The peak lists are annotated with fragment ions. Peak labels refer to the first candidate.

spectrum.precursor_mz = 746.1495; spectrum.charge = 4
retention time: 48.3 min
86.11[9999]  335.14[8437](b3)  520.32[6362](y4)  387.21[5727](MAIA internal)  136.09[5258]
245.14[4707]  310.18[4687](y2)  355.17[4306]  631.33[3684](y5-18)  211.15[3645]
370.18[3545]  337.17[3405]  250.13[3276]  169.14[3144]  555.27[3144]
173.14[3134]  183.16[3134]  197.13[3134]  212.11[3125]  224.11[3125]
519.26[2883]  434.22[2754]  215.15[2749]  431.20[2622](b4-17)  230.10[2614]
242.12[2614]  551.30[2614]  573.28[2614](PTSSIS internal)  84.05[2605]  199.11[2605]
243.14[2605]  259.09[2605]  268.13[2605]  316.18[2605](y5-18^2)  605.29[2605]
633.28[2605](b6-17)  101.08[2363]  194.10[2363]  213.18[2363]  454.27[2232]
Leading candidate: NGYLMAIAPTSSISILVGTTQTIEPIYK (60%)
Neutral mass: 2980.569 Da

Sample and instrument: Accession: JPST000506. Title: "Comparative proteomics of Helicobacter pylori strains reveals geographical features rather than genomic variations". Conditions of this sample: organism: Helicobacter pylori. Digested with trypsin.